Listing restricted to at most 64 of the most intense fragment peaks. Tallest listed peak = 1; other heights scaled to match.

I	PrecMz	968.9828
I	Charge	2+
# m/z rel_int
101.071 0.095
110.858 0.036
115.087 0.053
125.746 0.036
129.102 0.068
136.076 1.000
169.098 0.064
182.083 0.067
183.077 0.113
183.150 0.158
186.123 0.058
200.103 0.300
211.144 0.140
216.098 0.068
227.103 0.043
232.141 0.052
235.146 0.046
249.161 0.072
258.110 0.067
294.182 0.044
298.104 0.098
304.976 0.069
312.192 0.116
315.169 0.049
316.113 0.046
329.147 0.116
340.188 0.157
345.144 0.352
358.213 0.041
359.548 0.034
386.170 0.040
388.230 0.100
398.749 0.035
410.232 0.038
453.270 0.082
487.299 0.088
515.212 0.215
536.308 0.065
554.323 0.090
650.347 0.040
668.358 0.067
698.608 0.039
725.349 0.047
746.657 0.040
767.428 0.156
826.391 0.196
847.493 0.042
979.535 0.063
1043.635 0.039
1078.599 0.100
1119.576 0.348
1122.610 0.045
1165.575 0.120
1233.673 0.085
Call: AQEGEPLTPELLTNVYY (very high, 99%)
Modified residues: none
Bond coverage: 9 of 16
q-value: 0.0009
Protein's organism: Bacillus subtilis
Precursor neutral mass: 1935.951 Da
Order not shown by the fragments: A1-Q2, P6-L7, P9-L11, L12-V15
Assigned peaks: imm Q at 101.071, imm Y at 136.076, y1 at 182.083, b2-17 at 183.077, int(PL-28) at 183.150, b2 at 200.103, int(PL) at 211.144, int(TN) at 216.098, int(EP) at 227.103, int(QE) at 258.110, int(PLT-18) at 294.182, int(EGE-18) at 298.104, int(PLT) at 312.192, int(TNV) at 315.169, int(EGE) at 316.113, b3 at 329.147, int(EPL) at 340.188, y2 at 345.144, b4 at 386.170, int(PELL) at 453.270, b5 at 515.212, int(PELLT) at 554.323, b7 at 725.349, b8 at 826.391, b11 at 1165.575

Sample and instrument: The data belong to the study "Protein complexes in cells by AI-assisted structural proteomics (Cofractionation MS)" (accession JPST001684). organism=Bacillus subtilis subsp. subtilis str. 168. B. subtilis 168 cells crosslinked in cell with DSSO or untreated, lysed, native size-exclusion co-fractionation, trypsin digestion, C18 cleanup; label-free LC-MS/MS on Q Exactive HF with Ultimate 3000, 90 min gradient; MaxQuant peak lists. The sample: strain: 168. Cleavage enzyme: trypsin.